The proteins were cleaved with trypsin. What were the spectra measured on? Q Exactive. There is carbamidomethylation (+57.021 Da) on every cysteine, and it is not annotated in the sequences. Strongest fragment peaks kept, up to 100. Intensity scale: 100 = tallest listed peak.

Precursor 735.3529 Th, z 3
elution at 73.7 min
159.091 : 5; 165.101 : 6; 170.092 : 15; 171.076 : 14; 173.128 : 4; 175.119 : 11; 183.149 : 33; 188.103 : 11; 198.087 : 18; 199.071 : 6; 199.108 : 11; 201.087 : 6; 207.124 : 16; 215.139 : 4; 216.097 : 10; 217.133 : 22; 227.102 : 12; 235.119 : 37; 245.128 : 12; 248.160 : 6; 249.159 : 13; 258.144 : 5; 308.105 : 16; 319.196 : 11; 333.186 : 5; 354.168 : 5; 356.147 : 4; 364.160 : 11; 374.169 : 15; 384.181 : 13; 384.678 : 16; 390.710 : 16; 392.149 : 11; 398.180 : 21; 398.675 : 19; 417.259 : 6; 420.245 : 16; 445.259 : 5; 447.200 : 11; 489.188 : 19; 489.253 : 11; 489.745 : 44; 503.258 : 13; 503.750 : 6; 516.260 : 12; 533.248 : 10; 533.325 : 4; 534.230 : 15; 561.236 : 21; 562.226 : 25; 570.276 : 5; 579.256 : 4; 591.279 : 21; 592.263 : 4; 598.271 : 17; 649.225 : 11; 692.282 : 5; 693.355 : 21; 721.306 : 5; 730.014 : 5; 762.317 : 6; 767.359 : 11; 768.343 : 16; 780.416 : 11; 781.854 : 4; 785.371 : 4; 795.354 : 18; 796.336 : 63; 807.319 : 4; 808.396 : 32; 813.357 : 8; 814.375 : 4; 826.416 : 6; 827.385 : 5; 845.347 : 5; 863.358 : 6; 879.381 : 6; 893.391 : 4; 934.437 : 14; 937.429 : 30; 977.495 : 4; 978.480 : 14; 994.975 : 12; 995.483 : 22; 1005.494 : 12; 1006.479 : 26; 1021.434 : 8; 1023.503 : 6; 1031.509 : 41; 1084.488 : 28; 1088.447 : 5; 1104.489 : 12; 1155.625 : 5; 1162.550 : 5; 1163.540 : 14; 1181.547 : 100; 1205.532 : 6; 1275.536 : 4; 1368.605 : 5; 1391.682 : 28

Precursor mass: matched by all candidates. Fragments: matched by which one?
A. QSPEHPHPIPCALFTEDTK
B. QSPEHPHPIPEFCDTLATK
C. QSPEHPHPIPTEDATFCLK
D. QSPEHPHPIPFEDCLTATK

(D)

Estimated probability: 0.99
Labelled peaks: 1181.547 = y10, 796.336 = b7-NH3, 235.119 = internal-HP, 808.396 = y7, 937.429 = y8, 1084.488 = y9, 1391.682 = y12, 1006.479 = b9-NH3, 562.226 = b5-NH3, 217.133 = internal-PF-CO, 995.483 = y17 2+ M+1, 591.279 = y10 2+, 398.180 = b7-H2O 2+, 561.236 = b5-H2O, 693.355 = y6, 398.675 = b7-NH3 2+, 198.087 = b2-H2O, 795.354 = b7-H2O, 598.271 = internal-PEHPH, 207.124 = internal-HP-CO, 420.245 = y4, 374.169 = internal-PFE, 534.230 = y9-NH3 2+, 934.437 = b16-H2O 2+, 1163.540 = y10-H2O, 503.258 = b9-H2O 2+, 1005.494 = b9-H2O, 994.975 = y17 2+, 245.128 = internal-PF, 227.102 = internal-PE, 447.200 = b8-NH3 2+, 364.160 = internal-PEH, 188.103 = a2, 649.225 = internal-PFEDC, 199.108 = internal-PE-CO, 319.196 = y3, 216.097 = b2, 813.357 = b7, 503.750 = b9-NH3 2+, 199.071 = b2-NH3, 1023.503 = b9, 248.160 = y2, 215.139 = internal-LT, 579.256 = b5, 785.371 = a7, 893.391 = b8-NH3, 533.325 = y5